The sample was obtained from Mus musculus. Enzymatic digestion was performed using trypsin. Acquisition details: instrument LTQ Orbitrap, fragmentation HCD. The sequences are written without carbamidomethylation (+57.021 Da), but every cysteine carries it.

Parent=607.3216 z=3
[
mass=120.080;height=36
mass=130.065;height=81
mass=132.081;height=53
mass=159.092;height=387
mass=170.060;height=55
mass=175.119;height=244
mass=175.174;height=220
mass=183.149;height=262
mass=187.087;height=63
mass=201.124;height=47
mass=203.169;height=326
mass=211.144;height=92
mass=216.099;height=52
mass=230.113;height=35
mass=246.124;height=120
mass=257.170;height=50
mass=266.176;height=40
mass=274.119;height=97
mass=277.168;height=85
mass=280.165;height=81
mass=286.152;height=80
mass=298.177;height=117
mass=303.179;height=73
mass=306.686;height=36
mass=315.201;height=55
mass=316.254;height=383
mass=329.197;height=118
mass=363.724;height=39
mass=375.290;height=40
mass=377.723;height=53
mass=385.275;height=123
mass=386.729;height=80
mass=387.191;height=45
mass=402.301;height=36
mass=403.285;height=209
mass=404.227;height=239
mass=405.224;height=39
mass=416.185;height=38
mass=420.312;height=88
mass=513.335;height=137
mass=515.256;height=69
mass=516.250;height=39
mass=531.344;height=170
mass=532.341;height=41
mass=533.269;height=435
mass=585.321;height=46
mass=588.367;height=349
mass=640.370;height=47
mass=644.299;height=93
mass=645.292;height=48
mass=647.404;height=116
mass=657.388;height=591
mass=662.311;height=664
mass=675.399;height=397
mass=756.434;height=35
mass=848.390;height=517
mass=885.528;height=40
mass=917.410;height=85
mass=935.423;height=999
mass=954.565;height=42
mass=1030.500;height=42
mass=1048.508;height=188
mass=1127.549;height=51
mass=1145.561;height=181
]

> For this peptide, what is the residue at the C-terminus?
Arginine, symbol R.

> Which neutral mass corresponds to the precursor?
The expression (m/z − 1.00728) × 3 evaluates to 1818.943 Da.

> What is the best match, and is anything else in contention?
(+32.06)-GLLSQGSPLSWEETQR - 0.90

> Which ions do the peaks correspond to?
- 175.119: y1
- 303.179: y2
- 404.227: y3
- 533.269: y4
- 662.311: y5
- 848.390: y6
- 935.423: y7
- 1048.508: y8
- 1145.561: y9
- 203.169: b2
- 316.254: b3
- 403.285: b4
- 531.344: b5
- 588.367: b6
- 675.399: b7
- 885.528: b9
- 286.152: y2-NH3
- 515.256: y4-H2O
- 644.299: y5-H2O
- 416.185: y6-NH3++
- 917.410: y7-H2O
- 1030.500: y8-H2O
- 1127.549: y9-H2O
- 385.275: b4-H2O
- 513.335: b5-H2O
- 657.388: b7-H2O
- 954.565: b10-H2O
- 175.174: a2
- 375.290: a4
- 647.404: a7
- 183.149: PL-CO internal
- 201.124: LS internal
- 211.144: PL internal
- 216.099: SQ internal
- 230.113: TQ internal
- 246.124: SW-CO internal
- 274.119: SW internal
- 280.165: SPL-H2O internal
- 298.177: SPL internal
- 159.092: imm. W

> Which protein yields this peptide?
Glutamate--cysteine ligase catalytic subunit (Gclc, P97494), residues 2 to 17; it is shared, with other genes numbering 1.